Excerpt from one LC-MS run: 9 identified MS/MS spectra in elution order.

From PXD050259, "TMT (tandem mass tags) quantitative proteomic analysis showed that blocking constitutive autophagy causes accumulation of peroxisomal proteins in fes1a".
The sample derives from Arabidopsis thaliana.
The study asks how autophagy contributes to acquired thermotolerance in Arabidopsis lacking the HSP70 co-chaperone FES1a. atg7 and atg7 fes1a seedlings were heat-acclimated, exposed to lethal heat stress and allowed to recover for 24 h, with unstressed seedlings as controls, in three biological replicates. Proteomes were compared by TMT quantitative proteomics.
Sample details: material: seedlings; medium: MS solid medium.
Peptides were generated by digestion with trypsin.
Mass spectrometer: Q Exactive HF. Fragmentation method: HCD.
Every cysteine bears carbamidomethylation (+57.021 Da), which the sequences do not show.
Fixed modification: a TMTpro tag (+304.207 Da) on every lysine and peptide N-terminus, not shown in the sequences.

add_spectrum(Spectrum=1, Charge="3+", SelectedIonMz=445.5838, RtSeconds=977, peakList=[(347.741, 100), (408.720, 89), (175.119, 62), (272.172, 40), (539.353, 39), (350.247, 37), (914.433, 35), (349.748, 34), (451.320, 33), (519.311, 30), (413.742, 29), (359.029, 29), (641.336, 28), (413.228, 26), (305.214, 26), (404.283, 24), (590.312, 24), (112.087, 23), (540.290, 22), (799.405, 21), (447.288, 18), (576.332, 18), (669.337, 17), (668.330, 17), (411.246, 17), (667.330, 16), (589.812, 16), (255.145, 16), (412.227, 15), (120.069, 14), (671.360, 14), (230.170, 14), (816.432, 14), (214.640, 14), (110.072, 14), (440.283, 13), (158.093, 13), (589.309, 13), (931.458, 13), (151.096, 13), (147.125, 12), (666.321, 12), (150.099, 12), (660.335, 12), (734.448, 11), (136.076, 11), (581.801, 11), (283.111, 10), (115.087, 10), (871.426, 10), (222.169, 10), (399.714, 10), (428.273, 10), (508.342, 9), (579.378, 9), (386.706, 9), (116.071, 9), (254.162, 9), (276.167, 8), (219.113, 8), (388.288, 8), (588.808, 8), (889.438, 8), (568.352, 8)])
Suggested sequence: VN(deam)GTTERPR (confident, 99%)
Fragment ions:
mz,ion
112.087,imm R-NH3
158.093,y(1)-NH3
175.119,y(1)
214.640,y(3)(2+)
254.162,y(2)-H2O
255.145,y(2)-NH3
272.172,y(2)
305.214,tag ion
399.714,y(7)-H2O(2+)
404.283,b(1)
408.720,y(7)(2+)
411.246,y(3)-NH3
428.273,y(3)
519.311,b(2)
540.290,y(4)-NH3
576.332,b(3)
641.336,y(5)-NH3
799.405,y(7)-NH3
816.432,y(7)
914.433,y(8)-NH3
931.458,y(8)

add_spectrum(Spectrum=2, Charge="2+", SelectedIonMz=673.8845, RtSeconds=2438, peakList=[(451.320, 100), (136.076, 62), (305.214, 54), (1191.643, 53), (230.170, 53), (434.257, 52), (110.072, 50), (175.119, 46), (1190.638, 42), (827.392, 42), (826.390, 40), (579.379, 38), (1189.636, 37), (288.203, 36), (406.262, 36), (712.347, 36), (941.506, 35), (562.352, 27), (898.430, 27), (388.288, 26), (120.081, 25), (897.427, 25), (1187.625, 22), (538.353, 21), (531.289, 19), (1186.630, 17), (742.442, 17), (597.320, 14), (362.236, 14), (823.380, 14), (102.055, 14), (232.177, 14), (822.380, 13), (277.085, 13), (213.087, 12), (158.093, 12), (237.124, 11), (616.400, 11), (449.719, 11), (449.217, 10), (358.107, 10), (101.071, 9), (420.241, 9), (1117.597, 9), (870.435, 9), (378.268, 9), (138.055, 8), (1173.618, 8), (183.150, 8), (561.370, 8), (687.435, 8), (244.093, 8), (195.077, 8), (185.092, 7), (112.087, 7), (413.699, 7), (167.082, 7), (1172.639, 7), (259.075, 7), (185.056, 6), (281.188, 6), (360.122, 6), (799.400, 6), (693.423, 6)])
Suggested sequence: TPIAENEIR (confident, 99%)
Fragment ions:
mz,ion
102.055,imm E
112.087,imm R-NH3
158.093,y(1)-NH3
175.119,y(1)
288.203,y(2)
305.214,tag ion
378.268,a(1)
406.262,b(1)
531.289,y(4)
616.400,b(3)
687.435,b(4)
941.506,y(8)
1172.639,b(8)

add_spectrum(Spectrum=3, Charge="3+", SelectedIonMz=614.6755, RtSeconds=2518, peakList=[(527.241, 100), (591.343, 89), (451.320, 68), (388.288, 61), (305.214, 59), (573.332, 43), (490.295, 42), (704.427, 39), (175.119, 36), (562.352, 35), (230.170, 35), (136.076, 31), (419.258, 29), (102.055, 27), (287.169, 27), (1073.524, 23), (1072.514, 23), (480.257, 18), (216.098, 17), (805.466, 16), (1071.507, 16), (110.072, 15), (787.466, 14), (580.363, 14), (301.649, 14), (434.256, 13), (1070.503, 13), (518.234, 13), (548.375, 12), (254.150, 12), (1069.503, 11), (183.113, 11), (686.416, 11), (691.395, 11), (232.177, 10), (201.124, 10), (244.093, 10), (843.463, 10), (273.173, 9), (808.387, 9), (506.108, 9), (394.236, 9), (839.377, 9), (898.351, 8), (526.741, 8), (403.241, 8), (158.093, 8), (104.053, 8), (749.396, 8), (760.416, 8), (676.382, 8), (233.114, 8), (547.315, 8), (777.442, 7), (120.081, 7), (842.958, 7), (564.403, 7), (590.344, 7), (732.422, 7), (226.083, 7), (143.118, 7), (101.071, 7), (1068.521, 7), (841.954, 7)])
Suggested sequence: NATLTNEKEVD (confident, 99%)
Fragment ions:
mz,ion
102.055,imm E
233.114,y(2)
305.214,tag ion
419.258,b(1)
490.295,b(2)
573.332,b(3)-H2O
591.343,b(3)
686.416,b(4)-H2O
691.395,int(EKE)
704.427,b(4)
732.422,b(8)-NH3(2+)
777.442,int(TNEK)
787.466,b(5)-H2O

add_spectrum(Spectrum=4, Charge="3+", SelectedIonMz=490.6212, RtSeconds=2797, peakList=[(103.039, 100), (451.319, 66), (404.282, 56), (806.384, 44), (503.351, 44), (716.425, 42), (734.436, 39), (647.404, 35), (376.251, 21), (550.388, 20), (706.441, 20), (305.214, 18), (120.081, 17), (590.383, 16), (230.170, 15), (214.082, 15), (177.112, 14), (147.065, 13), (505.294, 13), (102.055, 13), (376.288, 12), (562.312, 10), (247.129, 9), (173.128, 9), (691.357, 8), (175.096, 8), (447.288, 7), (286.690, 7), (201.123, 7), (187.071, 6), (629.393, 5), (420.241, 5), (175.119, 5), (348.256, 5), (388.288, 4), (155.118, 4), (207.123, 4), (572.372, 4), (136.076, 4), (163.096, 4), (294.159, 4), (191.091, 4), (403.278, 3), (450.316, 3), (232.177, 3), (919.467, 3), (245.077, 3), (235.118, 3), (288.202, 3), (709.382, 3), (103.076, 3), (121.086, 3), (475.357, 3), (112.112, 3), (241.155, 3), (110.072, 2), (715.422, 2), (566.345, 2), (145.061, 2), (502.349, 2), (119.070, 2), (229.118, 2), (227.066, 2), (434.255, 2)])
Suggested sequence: AEGEDLVK at M+1 (confident, 99%)
Fragment ions:
mz,ion
102.055,imm E
305.214,tag ion
348.256,a(1)
376.251,b(1)
451.319,y(1)
505.294,b(2)
550.388,y(2)
562.312,b(3)
691.357,b(4)
806.384,b(5)
919.467,b(6)

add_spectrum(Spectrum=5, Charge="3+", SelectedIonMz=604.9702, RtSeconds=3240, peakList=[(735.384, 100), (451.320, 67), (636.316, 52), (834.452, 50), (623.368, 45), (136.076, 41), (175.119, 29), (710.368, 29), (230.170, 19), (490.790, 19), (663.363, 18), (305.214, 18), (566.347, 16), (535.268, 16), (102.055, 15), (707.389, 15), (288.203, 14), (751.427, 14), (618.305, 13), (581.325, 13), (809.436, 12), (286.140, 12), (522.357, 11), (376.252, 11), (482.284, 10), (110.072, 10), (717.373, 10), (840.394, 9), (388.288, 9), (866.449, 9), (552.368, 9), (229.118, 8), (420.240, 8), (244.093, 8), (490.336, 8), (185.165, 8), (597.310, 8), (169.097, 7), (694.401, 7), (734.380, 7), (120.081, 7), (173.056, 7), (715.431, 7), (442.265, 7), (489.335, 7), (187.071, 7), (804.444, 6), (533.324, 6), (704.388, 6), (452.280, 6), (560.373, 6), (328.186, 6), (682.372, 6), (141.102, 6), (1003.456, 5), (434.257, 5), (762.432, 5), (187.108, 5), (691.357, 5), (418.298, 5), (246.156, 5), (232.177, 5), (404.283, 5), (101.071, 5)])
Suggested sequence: FEEVYNEDVHAR at M+1 (confident, 99%)
Fragment ions:
mz,ion
102.055,imm E
110.072,imm H
120.081,imm F
136.076,imm Y
175.119,y(1)
246.156,y(2)
305.214,tag ion
452.280,b(1)
482.284,y(4)
581.325,b(2)
597.310,y(5)
682.372,a(3)
710.368,b(3)
809.436,b(4)
840.394,y(7)
1003.456,y(8)

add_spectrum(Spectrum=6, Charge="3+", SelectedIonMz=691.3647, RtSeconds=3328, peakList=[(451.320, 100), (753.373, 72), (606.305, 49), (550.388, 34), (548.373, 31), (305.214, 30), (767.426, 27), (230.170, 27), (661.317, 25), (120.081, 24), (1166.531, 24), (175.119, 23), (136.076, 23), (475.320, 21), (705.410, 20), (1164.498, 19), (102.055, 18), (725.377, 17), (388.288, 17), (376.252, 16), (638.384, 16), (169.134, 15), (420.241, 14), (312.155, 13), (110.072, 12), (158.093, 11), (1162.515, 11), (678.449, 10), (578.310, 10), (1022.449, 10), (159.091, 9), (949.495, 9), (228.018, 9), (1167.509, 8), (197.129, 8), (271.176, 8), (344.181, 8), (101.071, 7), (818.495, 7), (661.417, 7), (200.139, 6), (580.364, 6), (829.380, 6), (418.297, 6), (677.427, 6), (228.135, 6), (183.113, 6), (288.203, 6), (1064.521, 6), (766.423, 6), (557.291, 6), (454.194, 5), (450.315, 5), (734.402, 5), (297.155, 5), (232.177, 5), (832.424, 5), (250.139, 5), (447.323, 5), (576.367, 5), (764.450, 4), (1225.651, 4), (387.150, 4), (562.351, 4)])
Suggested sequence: DGEFPVDGN(deam)GTQVK (probable, 90%)
Fragment ions:
mz,ion
101.071,imm Q
102.055,imm E
120.081,imm F
305.214,tag ion
312.155,int(PVD)
387.150,int(VDGN(deam))
420.241,b(1)
451.320,y(1)
550.388,y(2)
578.310,a(3)
606.305,b(3)
661.417,y(3)-NH3
678.449,y(3)
725.377,y(11)-NH3(2+)
753.373,b(4)
949.495,b(6)
1064.521,b(7)

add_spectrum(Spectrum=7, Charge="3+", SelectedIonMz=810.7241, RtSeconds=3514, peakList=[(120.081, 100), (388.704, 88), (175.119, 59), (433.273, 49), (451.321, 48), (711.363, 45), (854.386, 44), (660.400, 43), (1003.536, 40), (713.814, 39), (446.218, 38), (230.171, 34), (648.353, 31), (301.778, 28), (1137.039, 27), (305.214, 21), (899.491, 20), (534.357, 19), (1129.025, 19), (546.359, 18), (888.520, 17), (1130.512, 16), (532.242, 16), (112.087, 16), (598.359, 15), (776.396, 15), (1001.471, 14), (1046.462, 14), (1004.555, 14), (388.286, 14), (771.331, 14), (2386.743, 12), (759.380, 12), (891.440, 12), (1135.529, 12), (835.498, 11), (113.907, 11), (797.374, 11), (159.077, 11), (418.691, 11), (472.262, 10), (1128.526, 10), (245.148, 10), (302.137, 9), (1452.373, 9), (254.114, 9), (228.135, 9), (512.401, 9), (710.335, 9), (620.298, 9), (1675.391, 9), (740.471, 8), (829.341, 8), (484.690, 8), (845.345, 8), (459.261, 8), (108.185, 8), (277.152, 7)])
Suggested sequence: QLNLDDFSEGDDSAESARR at M+1 (confident, 99%)
Fragment ions:
mz,ion
112.087,imm R-NH3
120.081,imm F
159.077,int(SA)
175.119,y(1)
228.135,int(LN)
245.148,y(4)(2+)
305.214,tag ion
388.704,y(7)(2+)
433.273,b(1)
446.218,y(8)(2+)
472.262,y(4)-NH3
532.242,y(10)(2+)
546.359,b(2)
660.400,b(3)
713.814,y(13)(2+)
759.380,y(7)-NH3
771.331,y(14)(2+)
776.396,y(7)
888.520,b(5)
891.440,y(8)
1003.536,b(6)
1046.462,y(10)-NH3

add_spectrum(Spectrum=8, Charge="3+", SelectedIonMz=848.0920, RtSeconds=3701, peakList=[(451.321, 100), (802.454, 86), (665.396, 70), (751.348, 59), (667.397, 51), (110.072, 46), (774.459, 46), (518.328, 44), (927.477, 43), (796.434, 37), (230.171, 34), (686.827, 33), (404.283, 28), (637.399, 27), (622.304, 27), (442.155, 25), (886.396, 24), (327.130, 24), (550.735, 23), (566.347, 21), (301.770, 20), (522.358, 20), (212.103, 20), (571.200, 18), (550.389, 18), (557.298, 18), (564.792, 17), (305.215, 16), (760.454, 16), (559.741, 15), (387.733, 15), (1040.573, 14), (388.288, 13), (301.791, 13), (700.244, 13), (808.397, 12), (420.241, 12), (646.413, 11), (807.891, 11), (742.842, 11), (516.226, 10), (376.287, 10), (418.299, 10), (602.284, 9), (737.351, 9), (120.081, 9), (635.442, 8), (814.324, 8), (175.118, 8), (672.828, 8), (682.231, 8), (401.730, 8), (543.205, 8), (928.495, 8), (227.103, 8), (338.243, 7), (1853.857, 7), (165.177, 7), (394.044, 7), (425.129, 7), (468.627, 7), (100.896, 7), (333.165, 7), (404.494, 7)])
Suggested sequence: VNFHPNDDEELMETDK at M+1 (confident, 99%)
Fragment ions:
mz,ion
110.072,imm H
120.081,imm F
212.103,int(PN)
305.215,tag ion
327.130,int(PND)
376.287,a(1)
401.730,b(4)(2+)
404.283,b(1)
442.155,int(PNDD)
451.321,y(1)
518.328,b(2)
564.792,b(7)(2+)
566.347,y(2)
571.200,int(PNDDE)
622.304,b(8)(2+)
637.399,a(3)
665.396,b(3)
667.397,y(3)
686.827,b(9)(2+)
700.244,int(PNDDEE)
742.842,b(10)-NH3(2+)
751.348,b(10)(2+)
774.459,a(4)
796.434,y(4)
802.454,b(4)
807.891,b(11)(2+)
808.397,b(11)(2+) M+1
927.477,y(5)
1040.573,y(6)

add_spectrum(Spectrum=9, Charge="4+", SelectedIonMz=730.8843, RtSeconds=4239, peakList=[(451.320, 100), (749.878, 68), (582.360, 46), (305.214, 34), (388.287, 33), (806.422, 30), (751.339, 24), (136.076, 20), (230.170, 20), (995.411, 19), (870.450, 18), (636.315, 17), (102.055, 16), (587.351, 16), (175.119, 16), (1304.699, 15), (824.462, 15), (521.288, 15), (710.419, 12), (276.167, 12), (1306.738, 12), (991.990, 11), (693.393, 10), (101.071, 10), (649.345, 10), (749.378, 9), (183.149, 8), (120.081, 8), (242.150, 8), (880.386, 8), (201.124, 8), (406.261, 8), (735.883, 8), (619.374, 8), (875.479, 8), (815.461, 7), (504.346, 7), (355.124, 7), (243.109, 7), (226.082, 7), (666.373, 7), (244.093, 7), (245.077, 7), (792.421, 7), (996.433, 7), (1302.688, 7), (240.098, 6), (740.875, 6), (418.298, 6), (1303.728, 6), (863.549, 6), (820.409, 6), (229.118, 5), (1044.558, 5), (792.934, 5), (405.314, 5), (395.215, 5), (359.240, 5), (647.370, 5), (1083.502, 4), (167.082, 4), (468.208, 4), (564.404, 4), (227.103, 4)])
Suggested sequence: TDDDEDAKLQQDLNQMK at M+1 (confident, 98%)
Fragment ions:
mz,ion
101.071,imm Q
102.055,imm E
201.124,int(DL-CO)
229.118,int(DL)
242.150,int(LQ)
243.109,int(NQ)
244.093,int(QD)
245.077,int(DE)
305.214,tag ion
406.261,b(1)
451.320,y(1)
504.346,int(AK)
521.288,b(2)
582.360,y(2)
619.374,int(DAK)
636.315,b(3)
693.393,y(3)-NH3
710.419,y(3)
740.875,b(8)-H2O(2+)
749.878,b(8)(2+)
751.339,b(4)
806.422,b(9)(2+)
824.462,y(4)
870.450,b(10)(2+)
880.386,b(5)
991.990,b(12)(2+)
995.411,b(6)